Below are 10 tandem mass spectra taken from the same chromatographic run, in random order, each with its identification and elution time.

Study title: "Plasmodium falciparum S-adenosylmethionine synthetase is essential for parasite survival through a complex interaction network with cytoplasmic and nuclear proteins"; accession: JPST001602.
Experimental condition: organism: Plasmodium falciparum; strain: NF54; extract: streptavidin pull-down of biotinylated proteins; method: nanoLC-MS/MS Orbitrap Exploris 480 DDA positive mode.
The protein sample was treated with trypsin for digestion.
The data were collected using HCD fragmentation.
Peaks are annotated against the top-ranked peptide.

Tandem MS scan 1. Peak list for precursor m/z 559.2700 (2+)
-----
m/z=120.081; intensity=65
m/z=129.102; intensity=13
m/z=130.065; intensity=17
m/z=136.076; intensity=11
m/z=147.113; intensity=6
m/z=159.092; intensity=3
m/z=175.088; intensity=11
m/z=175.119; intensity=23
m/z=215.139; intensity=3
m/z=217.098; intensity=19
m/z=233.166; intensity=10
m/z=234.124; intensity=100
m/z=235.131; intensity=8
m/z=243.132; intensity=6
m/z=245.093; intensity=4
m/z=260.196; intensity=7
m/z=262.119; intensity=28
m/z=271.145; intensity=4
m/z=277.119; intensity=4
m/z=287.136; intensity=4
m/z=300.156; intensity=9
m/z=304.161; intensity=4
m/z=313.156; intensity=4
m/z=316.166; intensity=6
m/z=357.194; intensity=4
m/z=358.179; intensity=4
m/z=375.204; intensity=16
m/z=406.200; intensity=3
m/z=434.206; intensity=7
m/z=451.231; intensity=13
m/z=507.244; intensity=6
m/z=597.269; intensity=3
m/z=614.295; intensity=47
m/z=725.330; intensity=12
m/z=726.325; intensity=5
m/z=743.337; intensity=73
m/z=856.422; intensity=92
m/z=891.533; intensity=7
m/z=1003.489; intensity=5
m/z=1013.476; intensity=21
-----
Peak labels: {"175.119": "y1+ +R", "304.161": "y2+ +E", "451.231": "y3+ +F", "614.295": "y4+ +Y", "743.337": "y5+ +E", "856.422": "y6+ +L", "1003.489": "y7+ +F", "262.119": "b2+ +NF", "375.204": "b3+ +L", "287.136": "y2-NH3+", "434.206": "y3-NH3+", "597.269": "y4-NH3+", "725.330": "y5-H2O+", "245.093": "b2-NH3+", "357.194": "b3-H2O+", "358.179": "b3-NH3+", "234.124": "a2+", "277.119": "internal FE", "406.200": "internal LEY", "120.081": "imm F", "136.076": "imm Y"}
Proposed peptides:
1. NFLEYFER, 99%
RT: 35.3 min

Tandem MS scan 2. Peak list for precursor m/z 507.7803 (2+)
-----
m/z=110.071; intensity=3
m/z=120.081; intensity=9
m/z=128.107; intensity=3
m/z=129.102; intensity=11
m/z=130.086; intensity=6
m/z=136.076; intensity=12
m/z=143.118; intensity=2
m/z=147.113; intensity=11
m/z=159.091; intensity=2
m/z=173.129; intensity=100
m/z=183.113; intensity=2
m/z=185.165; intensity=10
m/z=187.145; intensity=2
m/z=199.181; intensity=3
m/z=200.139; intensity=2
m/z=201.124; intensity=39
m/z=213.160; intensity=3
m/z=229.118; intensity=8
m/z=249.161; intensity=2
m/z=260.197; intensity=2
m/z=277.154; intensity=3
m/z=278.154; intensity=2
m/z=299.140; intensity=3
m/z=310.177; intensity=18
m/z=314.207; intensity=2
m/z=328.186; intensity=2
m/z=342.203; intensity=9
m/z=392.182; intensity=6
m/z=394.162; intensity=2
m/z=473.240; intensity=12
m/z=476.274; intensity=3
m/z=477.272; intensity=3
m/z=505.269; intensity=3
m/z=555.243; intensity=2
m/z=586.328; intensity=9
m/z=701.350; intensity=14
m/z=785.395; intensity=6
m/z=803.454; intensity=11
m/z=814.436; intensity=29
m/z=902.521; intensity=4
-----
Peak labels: {"147.113": "y1+ +K", "310.177": "y2+ +Y", "473.240": "y3+ +Y", "586.328": "y4+ +I", "701.350": "y5+ +D", "814.436": "y6+ +L", "201.124": "b2+ +SL", "314.207": "b3+ +L", "129.102": "y1-H2O+", "130.086": "y1-NH3+", "183.113": "b2-H2O+", "173.129": "a2+", "229.118": "internal LD", "249.161": "internal IY-CO", "277.154": "internal IY", "342.203": "internal LLD", "392.182": "internal DIY", "505.269": "internal LDIY", "555.243": "internal DIYY", "136.076": "imm Y"}
Proposed peptides:
1. SLLDIYYK, 99%
RT: 32.3 min

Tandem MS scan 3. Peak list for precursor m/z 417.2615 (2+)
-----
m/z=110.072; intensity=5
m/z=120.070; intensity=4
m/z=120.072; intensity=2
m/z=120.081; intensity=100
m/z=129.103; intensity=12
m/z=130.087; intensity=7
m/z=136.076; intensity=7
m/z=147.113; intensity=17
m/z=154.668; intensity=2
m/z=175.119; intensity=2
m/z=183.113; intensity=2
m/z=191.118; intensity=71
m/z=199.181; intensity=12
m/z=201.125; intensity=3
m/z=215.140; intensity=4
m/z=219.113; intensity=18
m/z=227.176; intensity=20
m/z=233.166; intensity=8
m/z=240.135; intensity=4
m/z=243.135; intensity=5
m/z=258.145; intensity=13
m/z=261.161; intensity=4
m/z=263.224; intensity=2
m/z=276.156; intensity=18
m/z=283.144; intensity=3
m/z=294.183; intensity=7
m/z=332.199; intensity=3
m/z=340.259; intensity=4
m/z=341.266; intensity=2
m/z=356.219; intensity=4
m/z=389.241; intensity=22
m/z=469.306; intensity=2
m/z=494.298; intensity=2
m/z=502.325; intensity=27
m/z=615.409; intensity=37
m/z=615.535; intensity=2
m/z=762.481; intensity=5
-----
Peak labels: {"147.113": "y1+ +K", "276.156": "y2+ +E", "389.241": "y3+ +L", "502.325": "y4+ +L", "615.409": "y5+ +I", "762.481": "y6+ +F", "219.113": "b2+ +AF", "332.199": "b3+ +I", "129.103": "y1-H2O+", "130.087": "y1-NH3+", "258.145": "y2-H2O+", "191.118": "a2+", "199.181": "internal IL-CO", "215.140": "internal LE-CO", "227.176": "internal IL", "233.166": "internal FI-CO", "243.135": "internal LE", "261.161": "internal FI", "340.259": "internal ILL", "356.219": "internal LLE", "469.306": "internal ILLE", "120.081": "imm F"}
Proposed peptides:
1. AFILLEK, 98%
RT: 31.7 min

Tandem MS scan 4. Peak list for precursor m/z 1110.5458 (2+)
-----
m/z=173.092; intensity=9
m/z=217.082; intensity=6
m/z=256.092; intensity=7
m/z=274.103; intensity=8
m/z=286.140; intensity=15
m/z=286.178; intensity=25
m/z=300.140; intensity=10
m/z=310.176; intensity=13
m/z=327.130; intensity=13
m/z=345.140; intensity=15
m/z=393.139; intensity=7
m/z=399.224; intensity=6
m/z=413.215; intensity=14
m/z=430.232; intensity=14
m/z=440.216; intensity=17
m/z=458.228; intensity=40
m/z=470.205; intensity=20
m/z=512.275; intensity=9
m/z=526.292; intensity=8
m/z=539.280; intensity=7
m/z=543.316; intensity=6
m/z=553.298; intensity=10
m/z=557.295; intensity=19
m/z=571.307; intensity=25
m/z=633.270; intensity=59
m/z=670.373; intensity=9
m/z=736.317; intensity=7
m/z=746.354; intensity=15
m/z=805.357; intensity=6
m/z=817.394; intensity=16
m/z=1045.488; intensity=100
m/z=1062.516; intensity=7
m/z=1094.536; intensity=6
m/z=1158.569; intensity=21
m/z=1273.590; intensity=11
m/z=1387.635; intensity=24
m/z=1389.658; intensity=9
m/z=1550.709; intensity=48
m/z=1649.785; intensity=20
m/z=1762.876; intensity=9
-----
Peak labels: {"310.176": "y2+ +YK", "470.205": "y3+ +C(+57.02)", "633.270": "y4+ +Y", "746.354": "y5+ +I", "817.394": "y6+ +A", "1045.488": "y8+ +PM", "1158.569": "y9+ +I", "1273.590": "y10+ +D", "1387.635": "y11+ +N", "1550.709": "y12+ +Y", "1649.785": "y13+ +V", "1762.876": "y14+ +L", "286.140": "b3+ +LGD", "458.228": "b5+ +TA", "571.307": "b6+ +L", "670.373": "b7+ +V", "1062.516": "b10+ +YND", "440.216": "b5-H2O+", "553.298": "b6-H2O+", "430.232": "a5+", "543.316": "a6+", "173.092": "internal TA", "217.082": "internal DT", "256.092": "internal GDT-H2O", "274.103": "internal GDT", "286.178": "internal TAL", "300.140": "internal PMA", "345.140": "internal GDTA", "393.139": "internal YND", "736.317": "internal PMAIYC(+57.02)"}
Proposed peptides:
1. LGDTALVYNDIPMAIYC(+57.02)YK, 99%
RT: 40.0 min

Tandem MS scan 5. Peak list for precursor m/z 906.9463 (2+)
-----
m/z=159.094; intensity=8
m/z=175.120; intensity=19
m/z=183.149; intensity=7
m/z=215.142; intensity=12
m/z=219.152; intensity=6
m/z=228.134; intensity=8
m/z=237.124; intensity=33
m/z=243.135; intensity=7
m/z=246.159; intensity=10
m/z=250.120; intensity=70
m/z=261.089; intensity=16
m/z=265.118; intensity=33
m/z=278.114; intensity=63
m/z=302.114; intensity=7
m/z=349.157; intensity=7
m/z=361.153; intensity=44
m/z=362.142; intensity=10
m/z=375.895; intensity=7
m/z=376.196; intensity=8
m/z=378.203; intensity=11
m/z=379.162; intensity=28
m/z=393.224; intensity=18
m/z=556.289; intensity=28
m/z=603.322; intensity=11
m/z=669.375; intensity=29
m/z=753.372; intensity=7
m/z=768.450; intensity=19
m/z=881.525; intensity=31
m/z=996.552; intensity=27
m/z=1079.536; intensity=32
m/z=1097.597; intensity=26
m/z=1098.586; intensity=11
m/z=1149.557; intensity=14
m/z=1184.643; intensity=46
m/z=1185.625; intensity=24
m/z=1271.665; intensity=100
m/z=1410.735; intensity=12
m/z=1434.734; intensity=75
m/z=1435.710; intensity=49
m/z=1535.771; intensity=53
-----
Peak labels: {"175.120": "y1+ +R", "246.159": "y2+ +A", "393.224": "y3+ +F", "556.289": "y4+ +Y", "669.375": "y5+ +L", "768.450": "y6+ +V", "881.525": "y7+ +L", "996.552": "y8+ +D", "1097.597": "y9+ +T", "1184.643": "y10+ +S", "1271.665": "y11+ +S", "1434.734": "y12+ +Y", "1535.771": "y13+ +T", "278.114": "b2+ +NY", "379.162": "b3+ +T", "376.196": "y3-NH3+", "261.089": "b2-NH3+", "361.153": "b3-H2O+", "362.142": "b3-NH3+", "250.120": "a2+", "237.124": "internal YT-CO", "265.118": "internal YT"}
Proposed peptides:
1. NYTYSSTDLVLYFAR, 99%
RT: 39.2 min

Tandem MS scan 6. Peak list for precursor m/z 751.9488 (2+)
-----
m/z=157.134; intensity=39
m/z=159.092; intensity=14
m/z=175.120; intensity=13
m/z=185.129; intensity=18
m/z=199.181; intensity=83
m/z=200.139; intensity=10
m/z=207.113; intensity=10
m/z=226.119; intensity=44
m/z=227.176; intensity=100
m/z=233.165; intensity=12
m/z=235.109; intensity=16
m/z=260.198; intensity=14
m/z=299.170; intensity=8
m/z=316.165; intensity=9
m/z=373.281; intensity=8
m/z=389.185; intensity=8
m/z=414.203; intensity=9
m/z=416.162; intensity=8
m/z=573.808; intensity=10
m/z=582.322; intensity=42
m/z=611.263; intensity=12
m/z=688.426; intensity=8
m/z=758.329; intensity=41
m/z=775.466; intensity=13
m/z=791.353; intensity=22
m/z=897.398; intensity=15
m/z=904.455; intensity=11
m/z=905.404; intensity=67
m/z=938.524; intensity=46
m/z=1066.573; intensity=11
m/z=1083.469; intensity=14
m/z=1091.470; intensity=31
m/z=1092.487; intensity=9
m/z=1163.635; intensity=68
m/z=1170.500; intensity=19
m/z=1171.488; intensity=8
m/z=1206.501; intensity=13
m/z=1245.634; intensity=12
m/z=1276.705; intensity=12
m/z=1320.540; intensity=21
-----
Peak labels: {"260.198": "y2+ +LK", "373.281": "y3+ +I", "688.426": "y6+ +SLD", "775.466": "y7+ +S", "938.524": "y8+ +Y", "1066.573": "y9+ +Q", "1163.635": "y10+ +P", "582.322": "y10++", "1276.705": "y11+ +L", "227.176": "b2+ +LL", "573.808": "y10-NH3++", "199.181": "a2+", "226.119": "internal PQ", "389.185": "internal PQY"}
Proposed peptides:
1. LLLPQYSSLDILK, 99%
RT: 40.6 min

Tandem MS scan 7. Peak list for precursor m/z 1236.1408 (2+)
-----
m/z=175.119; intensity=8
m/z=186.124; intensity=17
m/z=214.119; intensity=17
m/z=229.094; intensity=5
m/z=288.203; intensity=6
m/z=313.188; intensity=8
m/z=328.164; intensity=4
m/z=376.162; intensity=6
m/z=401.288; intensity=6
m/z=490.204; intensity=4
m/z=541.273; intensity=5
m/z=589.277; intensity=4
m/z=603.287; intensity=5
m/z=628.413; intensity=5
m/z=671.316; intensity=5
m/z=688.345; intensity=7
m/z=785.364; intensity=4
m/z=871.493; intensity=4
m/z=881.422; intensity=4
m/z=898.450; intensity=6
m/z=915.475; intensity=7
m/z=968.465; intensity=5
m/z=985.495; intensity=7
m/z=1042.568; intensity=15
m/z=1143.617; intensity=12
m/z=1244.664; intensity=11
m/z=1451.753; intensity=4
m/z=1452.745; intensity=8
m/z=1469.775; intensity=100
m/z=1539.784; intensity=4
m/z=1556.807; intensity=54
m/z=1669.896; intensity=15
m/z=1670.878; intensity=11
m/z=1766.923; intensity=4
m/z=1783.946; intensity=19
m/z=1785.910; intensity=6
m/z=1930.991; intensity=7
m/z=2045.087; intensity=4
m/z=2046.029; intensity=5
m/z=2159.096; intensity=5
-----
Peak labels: {"175.119": "y1+ +R", "288.203": "y2+ +L", "401.288": "y3+ +L", "628.413": "y5+ +NL", "871.493": "y7+ +NE", "1042.568": "y9+ +GN", "1143.617": "y10+ +T", "1244.664": "y11+ +T", "1469.775": "y13+ +PQ", "1556.807": "y14+ +S", "1669.896": "y15+ +L", "1783.946": "y16+ +N", "1930.991": "y17+ +F", "2159.096": "y19+ +NN", "214.119": "b2+ +NV", "313.188": "b3+ +V", "541.273": "b5+ +NN", "688.345": "b6+ +F", "915.475": "b8+ +NL", "1451.753": "y13-H2O+", "1452.745": "y13-NH3+", "1539.784": "y14-NH3+", "1766.923": "y16-NH3+", "671.316": "b6-NH3+", "785.364": "b7-NH3+", "898.450": "b8-NH3+", "186.124": "a2+", "229.094": "internal NN", "328.164": "internal VNN", "376.162": "internal NNF", "490.204": "internal NNFN"}
Proposed peptides:
1. NVVNNFNLSPQTTGNNENLLLR, 99%
RT: 34.7 min

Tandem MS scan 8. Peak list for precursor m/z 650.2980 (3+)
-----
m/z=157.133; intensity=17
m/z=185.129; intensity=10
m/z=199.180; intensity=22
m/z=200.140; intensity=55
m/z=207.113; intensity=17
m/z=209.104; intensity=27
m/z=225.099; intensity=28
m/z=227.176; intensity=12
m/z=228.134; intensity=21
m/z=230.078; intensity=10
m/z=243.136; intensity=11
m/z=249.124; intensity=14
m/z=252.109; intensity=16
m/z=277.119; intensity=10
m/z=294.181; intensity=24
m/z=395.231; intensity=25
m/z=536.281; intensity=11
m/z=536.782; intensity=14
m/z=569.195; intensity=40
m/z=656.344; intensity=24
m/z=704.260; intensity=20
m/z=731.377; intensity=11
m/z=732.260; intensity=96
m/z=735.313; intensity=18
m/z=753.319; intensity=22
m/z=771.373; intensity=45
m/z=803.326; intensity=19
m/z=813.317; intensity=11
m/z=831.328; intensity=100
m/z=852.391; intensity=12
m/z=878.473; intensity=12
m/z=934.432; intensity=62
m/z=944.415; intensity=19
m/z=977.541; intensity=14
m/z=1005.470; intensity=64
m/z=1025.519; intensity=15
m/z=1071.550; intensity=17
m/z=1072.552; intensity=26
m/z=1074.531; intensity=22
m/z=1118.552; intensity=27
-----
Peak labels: {"294.181": "y2+ +FK", "395.231": "y3+ +T", "656.344": "y5+ +NF", "771.373": "y6+ +D", "934.432": "y7+ +Y", "1005.470": "y8+ +A", "1118.552": "y9+ +L", "225.099": "b2+ +SH", "569.195": "b5+ +NDD", "732.260": "b6+ +Y", "831.328": "b7+ +V", "944.415": "b8+ +L", "813.317": "b7-H2O+", "704.260": "a6+", "157.133": "internal LA-CO", "185.129": "internal LA", "230.078": "internal ND", "249.124": "internal FT", "252.109": "internal HN"}
Proposed peptides:
1. SHNDDYVLAYDNFTFK, 99%
RT: 33.1 min

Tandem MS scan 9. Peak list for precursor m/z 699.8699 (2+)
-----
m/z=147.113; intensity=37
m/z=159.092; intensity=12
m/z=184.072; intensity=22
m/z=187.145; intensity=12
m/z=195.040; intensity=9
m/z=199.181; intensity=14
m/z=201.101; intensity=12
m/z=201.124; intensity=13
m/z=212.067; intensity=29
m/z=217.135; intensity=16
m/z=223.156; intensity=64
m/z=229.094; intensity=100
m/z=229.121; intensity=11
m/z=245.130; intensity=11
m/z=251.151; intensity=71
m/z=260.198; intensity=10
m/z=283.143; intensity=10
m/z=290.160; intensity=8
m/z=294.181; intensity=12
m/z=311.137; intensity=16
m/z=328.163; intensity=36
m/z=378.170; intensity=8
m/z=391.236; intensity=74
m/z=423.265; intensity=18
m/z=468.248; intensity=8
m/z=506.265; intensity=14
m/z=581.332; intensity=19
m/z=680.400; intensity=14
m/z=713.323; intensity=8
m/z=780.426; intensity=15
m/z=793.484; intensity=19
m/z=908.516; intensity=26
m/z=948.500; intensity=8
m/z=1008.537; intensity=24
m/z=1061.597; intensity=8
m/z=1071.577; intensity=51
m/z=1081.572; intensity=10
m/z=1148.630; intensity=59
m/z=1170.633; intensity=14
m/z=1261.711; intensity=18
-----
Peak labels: {"147.113": "y1+ +K", "260.198": "y2+ +L", "423.265": "y3+ +Y", "581.332": "y5+ +SA", "680.400": "y6+ +V", "793.484": "y7+ +I", "908.516": "y8+ +D", "1071.577": "y9+ +Y", "229.094": "b2+ +NN", "328.163": "b3+ +V", "212.067": "b2-NH3+", "311.137": "b3-NH3+", "201.101": "a2+", "201.124": "internal DI-CO", "229.121": "internal DI", "378.170": "internal VYD"}
Proposed peptides:
1. NNVYDIVSAYLK, 99%
RT: 40.0 min

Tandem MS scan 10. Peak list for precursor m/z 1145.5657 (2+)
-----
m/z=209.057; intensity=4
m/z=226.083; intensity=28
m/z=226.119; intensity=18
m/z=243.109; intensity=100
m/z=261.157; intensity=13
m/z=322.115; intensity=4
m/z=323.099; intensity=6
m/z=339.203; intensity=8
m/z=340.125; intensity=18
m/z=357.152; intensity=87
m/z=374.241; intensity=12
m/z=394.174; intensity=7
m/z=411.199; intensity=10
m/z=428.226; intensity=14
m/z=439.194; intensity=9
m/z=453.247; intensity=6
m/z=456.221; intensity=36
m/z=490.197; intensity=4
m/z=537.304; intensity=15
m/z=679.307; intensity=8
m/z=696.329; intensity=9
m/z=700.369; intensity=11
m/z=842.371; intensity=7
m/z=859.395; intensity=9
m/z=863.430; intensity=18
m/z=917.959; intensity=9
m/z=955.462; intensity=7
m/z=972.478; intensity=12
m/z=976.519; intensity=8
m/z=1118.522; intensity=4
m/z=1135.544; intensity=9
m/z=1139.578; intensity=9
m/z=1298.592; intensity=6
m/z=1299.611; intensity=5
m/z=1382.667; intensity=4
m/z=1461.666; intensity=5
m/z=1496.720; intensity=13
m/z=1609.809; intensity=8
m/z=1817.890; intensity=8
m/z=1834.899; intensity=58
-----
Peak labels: {"261.157": "y2+ +NK", "374.241": "y3+ +L", "537.304": "y4+ +Y", "700.369": "y5+ +Y", "863.430": "y6+ +Y", "976.519": "y7+ +I", "1139.578": "y8+ +Y", "1382.667": "y10+ +NE", "1496.720": "y11+ +N", "1834.899": "y14+ +PQI", "917.959": "y14++", "243.109": "b2+ +NQ", "357.152": "b3+ +N", "456.221": "b4+ +V", "1817.890": "y14-NH3+", "226.083": "b2-NH3+", "340.125": "b3-NH3+", "439.194": "b4-NH3+", "428.226": "a4+", "226.119": "internal PQ", "339.203": "internal PQI", "453.247": "internal PQIN", "490.197": "internal YYY", "696.329": "internal PQINNE"}
Proposed peptides:
1. NQNVPQINNEYIYYYLNK, 99%
RT: 35.0 min